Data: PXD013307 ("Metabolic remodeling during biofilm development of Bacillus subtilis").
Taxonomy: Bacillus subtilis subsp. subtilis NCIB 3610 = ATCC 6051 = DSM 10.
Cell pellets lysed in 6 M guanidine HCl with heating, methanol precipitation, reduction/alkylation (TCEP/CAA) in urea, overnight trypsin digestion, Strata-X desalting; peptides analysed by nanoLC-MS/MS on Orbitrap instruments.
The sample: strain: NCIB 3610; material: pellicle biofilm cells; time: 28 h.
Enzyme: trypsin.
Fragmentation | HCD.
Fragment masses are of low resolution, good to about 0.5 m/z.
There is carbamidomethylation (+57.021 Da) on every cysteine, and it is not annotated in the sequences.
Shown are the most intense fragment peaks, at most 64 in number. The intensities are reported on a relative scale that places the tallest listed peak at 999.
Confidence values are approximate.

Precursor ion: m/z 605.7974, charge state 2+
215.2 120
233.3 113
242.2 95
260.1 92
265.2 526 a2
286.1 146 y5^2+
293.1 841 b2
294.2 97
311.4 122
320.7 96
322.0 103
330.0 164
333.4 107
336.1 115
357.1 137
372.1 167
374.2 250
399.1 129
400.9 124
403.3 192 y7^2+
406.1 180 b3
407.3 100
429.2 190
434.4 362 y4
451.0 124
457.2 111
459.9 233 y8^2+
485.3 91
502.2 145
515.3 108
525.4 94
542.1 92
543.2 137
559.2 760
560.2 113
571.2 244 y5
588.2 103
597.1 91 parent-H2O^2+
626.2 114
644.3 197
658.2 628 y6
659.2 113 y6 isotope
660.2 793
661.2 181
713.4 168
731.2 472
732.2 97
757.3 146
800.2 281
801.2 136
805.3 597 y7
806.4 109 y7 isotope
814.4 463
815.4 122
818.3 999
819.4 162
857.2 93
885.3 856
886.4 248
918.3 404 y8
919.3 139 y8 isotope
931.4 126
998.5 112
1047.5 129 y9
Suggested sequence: YELFSHTGTR (confidence 99%)
Chemical formula: C54H79N15O17; Precursor mass error: +2.0 ppm; Bond coverage: 6 of 9; Protein: DNA translocase SpoIIIE (spoIIIE, P21458); Species: Bacillus subtilis; Precursor neutral mass: 1209.580 Da; Stretches of unproven order: T7-R10